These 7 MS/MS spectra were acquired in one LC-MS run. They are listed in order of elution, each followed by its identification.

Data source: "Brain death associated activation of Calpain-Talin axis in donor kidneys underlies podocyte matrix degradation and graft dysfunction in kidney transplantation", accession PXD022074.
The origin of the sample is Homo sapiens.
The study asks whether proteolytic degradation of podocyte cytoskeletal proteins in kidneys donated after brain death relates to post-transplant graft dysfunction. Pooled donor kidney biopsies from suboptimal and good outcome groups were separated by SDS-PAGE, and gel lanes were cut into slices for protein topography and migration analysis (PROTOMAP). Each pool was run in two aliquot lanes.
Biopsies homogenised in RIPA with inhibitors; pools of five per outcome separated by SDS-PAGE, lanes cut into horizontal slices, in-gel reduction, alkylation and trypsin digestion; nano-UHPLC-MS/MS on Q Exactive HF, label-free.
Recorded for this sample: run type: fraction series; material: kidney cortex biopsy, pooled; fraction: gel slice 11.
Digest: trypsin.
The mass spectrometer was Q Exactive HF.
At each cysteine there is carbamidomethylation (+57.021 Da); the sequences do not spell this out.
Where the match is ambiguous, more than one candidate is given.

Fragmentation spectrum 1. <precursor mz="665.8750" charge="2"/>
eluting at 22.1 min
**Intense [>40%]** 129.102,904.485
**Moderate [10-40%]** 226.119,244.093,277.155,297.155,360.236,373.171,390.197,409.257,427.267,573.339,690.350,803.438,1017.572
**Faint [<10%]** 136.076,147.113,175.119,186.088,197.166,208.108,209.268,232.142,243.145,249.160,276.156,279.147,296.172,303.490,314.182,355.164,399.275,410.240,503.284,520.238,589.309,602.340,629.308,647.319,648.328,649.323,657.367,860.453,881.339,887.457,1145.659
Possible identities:
- ANKITITNDKGR, 99%
Modified residues: none | Elemental formula: C55H99N19O19 | Theoretical neutral mass: 1329.7365 Da | Intensity explained: 60% | Precursor neutral mass: 1329.735 Da | Order not shown by the fragments: A1-N2, N8-D9
Interpreted peaks: 175.119 -> y1+ | 186.088 -> b2+ | 232.142 -> y2+ | 243.145 -> internal NK | 296.172 -> b3-H2O+ | 297.155 -> b3-NH3+ | 314.182 -> b3+ | 360.236 -> y3+ | 399.275 -> a4+ | 409.257 -> b4-H2O+ | 410.240 -> b4-NH3+ | 427.267 -> b4+ | 573.339 -> y10++ | 589.309 -> y5+ | 657.367 -> precursor-NH3++ | 690.350 -> y6+ | 803.438 -> y7+ | 887.457 -> y8-NH3+ | 904.485 -> y8+ | 1017.572 -> y9+ | 1145.659 -> y10+

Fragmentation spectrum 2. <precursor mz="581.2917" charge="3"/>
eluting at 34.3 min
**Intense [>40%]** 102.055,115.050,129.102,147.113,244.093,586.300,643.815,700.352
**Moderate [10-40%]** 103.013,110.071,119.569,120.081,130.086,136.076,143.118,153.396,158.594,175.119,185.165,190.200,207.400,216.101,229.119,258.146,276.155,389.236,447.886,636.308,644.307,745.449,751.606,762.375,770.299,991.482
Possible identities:
- GGEVLDSSHDDIKLEK, 99%
Modified residues: none | Elemental formula: C73H120N20O29 | Theoretical neutral mass: 1740.8530 Da | Intensity explained: 72% | Protein match: ATP-dependent clpX-like chaperone, mitochondrial (CLPX, O76031) | Precursor neutral mass: 1740.853 Da | Order not shown by the fragments: S7-D10, D11-K13
Interpreted peaks: 102.055 -> imm E | 110.071 -> imm H | 115.050 -> b2+ | 129.102 -> y1-H2O+ | 130.086 -> y1-NH3+ | 147.113 -> y1+ | 216.101 -> a3+ | 229.119 -> internal EV | 244.093 -> b3+ | 258.146 -> y2-H2O+ | 276.155 -> y2+ | 389.236 -> y3+ | 586.300 -> y10++ | 643.815 -> y11++ | 700.352 -> y12++ | 745.449 -> y6+

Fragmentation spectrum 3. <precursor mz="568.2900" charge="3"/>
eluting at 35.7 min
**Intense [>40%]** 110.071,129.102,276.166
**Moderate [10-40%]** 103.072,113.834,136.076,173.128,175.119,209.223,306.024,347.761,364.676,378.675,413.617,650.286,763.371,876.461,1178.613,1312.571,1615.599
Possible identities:
- NPVHNGHALLMQDTR, 90%
Modified residues: none | Elemental formula: C71H115N25O22S | Theoretical neutral mass: 1701.8369 Da | Intensity explained: 47% | Protein match: Bifunctional 3'-phosphoadenosine 5'-phosphosulfate synthase 2 (PAPSS2, O95340) | Precursor neutral mass: 1701.848 Da | Order not shown by the fragments: N1-H7, M11-D13
Interpreted peaks: 110.071 -> imm H | 175.119 -> y1+ | 276.166 -> y2+ | 378.675 -> b7++ | 650.286 -> y5+ | 763.371 -> y6+ | 876.461 -> y7+

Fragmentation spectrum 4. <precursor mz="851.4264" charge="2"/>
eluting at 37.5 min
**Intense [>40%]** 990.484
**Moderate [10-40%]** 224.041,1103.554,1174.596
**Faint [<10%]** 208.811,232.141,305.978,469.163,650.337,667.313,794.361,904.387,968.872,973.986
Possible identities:
- LDNGQALPVTSASSEGR, 90%
Modified residues: none | Elemental formula: C69H116N22O28 | Theoretical neutral mass: 1700.8329 Da | Intensity explained: 73% | Protein match: Solute carrier family 13 member 2 (SLC13A2, Q13183) | Precursor neutral mass: 1700.838 Da | Order not shown by the fragments: L1-Q5, P8-V9, T10-E15, G16-R17
Interpreted peaks: 232.141 -> y2+ | 794.361 -> y8+ | 990.484 -> y10+ | 1103.554 -> y11+ | 1174.596 -> y12+

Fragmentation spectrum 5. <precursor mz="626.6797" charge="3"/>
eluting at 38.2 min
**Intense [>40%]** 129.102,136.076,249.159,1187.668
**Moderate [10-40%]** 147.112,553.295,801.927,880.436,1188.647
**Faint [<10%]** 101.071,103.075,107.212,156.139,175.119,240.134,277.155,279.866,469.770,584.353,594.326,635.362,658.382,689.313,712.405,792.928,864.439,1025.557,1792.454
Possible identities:
- YLSAQKPLLNDGQFRK, 90%
Modified residues: none | Elemental formula: C85H136N24O24 | Theoretical neutral mass: 1877.0159 Da | Intensity explained: 75% | Protein match: Carnitine O-palmitoyltransferase 2, mitochondrial (CPT2, P23786) | Precursor neutral mass: 1877.017 Da | Order not shown by the fragments: Y1-L2, S3-Q5, P7-L9, N10-D11, G12-R15
Interpreted peaks: 101.071 -> imm Q | 129.102 -> y1-H2O+ | 136.076 -> imm Y | 147.112 -> y1+ | 249.159 -> a2+ | 277.155 -> b2+ | 553.295 -> internal PLLND | 594.326 -> y10++ | 635.362 -> y5+ | 658.382 -> y11++ | 792.928 -> y14-NH3++ | 864.439 -> y7+ | 1187.668 -> y10+

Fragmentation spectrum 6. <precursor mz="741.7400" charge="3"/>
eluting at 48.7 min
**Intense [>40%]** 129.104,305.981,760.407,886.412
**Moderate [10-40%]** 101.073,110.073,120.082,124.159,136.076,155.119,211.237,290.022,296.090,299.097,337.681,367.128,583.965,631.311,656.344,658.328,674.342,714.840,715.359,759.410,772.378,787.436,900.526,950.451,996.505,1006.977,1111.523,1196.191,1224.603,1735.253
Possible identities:
- KSGNSVTLLVLDGDSYEKAVK, 90%
Modified residues: none | Elemental formula: C97H163N25O34 | Theoretical neutral mass: 2222.1794 Da | Intensity explained: 33% | Protein match: Na(+)/H(+) exchange regulatory cofactor NHE-RF3 (PDZK1, Q5T2W1) | Precursor neutral mass: 2222.198 Da | Order not shown by the fragments: K1-T7, G13-K21
Interpreted peaks: 129.104 -> y1-H2O+ | 136.076 -> imm Y | 337.681 -> b7++ | 656.344 -> b7-H2O+ | 674.342 -> b7+ | 787.436 -> b8+ | 900.526 -> b9+ | 996.505 -> y9+ | 1111.523 -> y10+ | 1224.603 -> y11+

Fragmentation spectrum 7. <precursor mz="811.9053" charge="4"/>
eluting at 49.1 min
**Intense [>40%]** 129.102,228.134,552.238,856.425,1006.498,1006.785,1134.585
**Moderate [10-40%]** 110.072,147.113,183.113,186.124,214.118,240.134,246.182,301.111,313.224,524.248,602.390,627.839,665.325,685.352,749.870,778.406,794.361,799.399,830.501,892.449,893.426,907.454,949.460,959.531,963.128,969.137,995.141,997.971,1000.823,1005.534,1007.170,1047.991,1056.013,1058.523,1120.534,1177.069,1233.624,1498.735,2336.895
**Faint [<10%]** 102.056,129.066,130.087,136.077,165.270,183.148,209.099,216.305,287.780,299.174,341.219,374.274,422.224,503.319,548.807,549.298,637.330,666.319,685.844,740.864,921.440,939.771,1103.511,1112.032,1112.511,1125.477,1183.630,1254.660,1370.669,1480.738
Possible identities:
- AGVLADDHLIEVNGENVEDASHEEVVEKVK, 99%
Modified residues: none | Elemental formula: C138H222N38O52 | Theoretical neutral mass: 3243.5895 Da | Intensity explained: 63% | Precursor neutral mass: 3243.592 Da | Order not shown by the fragments: A5-L9, G14-E15, E24-V25
Interpreted peaks: 102.056 -> imm E | 110.072 -> imm H | 129.066 -> b2+ | 129.102 -> y1-H2O+ | 130.087 -> y1-NH3+ | 147.113 -> y1+ | 186.124 -> internal VN-CO | 214.118 -> internal VN | 228.134 -> b3+ | 246.182 -> y2+ | 301.111 -> internal NGE | 313.224 -> a4+ | 341.219 -> b4+ | 374.274 -> y3+ | 503.319 -> y4+ | 548.807 -> y9++ | 602.390 -> y5+ | 627.839 -> y11++ | 685.352 -> y12++ | 740.864 -> y13-H2O++ | 749.870 -> y13++ | 799.399 -> y14++ | 830.501 -> y7+ | 856.425 -> y15++ | 892.449 -> b9+ | 949.460 -> y17++ | 959.531 -> y8+ | 997.971 -> y18-NH3++ | 1005.534 -> b10+ | 1006.498 -> y18++ | 1056.013 -> y19++ | 1058.523 -> y29+++ | 1112.032 -> y20-NH3++ | 1120.534 -> y20++ | 1134.585 -> b11+ | 1177.069 -> y21++ | 1183.630 -> y10+ | 1233.624 -> b12+ | 1254.660 -> y11+ | 1480.738 -> y13-H2O+ | 1498.735 -> y13+